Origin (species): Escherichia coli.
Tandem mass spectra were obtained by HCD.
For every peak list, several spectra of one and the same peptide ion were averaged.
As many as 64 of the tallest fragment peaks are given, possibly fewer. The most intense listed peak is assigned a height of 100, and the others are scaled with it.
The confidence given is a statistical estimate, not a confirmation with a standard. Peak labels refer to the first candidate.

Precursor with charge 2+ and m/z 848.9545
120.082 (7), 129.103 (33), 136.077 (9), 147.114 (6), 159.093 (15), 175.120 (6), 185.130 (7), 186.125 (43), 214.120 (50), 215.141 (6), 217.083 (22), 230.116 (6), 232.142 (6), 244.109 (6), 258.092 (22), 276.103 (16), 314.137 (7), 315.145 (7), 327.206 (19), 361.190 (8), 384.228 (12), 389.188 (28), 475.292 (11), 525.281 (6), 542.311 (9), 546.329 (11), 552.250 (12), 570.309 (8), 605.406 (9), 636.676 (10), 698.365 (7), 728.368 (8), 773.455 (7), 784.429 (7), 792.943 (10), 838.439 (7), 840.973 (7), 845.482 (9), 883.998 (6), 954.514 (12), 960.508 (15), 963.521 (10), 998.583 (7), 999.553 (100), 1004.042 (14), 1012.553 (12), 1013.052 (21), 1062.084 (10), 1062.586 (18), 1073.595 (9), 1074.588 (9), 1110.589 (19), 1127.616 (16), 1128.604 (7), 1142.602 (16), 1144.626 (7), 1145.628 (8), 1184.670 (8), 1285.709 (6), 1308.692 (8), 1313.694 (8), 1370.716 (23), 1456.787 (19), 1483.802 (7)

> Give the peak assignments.
129.103 [y1-H2O+], 147.114 [y1+], 159.093 [imm. W], 185.130 [int. IA], 186.125 [a2+], 214.120 [b2+], 244.109 [int. GW], 315.145 [int. WQ], 327.206 [b3+], 384.228 [b4+], 475.292 [y4+], 542.311 [a5+], 546.329 [y5+], 570.309 [b5+], 698.365 [b6+], 773.455 [y7+], 999.553 [y9+], 1110.589 [y10-NH3+], 1127.616 [y10+], 1128.604 [y10+ 13C], 1313.694 [y11+], 1370.716 [y12+], 1483.802 [y13+]

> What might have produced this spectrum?
NVLGWQPENIASQLK
Certainty: 99%

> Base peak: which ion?
m/z 999.553, ion y9+, the last 9 residues (PENIASQLK), charge 1+.

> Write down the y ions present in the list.
y1, y4, y5, y7, y9, y10, y11, y12 and y13.

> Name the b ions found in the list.
b2, b3, b4, b5 and b6.

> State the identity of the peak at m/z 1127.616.
m/z 1127.616 is y10+: the last 10 residues (QPENIASQLK), charge 1+.